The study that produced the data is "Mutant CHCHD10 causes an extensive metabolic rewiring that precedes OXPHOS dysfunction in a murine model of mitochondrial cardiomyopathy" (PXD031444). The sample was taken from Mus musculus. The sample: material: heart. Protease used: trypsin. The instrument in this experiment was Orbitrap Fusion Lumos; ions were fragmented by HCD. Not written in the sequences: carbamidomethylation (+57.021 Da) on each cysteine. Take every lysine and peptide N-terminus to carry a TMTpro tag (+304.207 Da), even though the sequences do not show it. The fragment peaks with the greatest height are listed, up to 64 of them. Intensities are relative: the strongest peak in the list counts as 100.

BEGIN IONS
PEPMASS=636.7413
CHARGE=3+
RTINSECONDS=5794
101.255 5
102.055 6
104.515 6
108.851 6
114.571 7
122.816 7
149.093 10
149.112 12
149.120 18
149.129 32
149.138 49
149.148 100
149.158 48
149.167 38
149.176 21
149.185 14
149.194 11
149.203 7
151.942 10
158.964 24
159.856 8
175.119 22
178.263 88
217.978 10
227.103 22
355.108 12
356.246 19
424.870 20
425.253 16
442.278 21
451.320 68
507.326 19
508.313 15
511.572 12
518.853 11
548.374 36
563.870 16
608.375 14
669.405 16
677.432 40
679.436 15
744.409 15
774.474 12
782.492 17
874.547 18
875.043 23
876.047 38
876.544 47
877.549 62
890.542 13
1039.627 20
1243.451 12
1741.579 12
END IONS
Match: RVPVLGSLLNLPGIR 0.99
Modifications: only the fixed ones; Molecular formula: C81[13C]7H155N23[15N]2O21; Precursor mass error: +0.8 ppm; Intensity explained: 15%; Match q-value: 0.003; Protein: Vesicle transport protein GOT1B (Golt1b, Q9CR60); Protein's organism: Mus musculus; Observed mass: 1907.202 Da; Residues the ladder does not order: R1-L5, G6-S7, P12-I14
Peak assignments: y1 at 175.119 | y4-NH3 at 425.253 | y4 at 442.278 | b7(2+) at 507.326 | b8(2+) at 563.870 | y6 at 669.405 | b10(2+) at 677.432 | y7 at 782.492 | y10 at 1039.627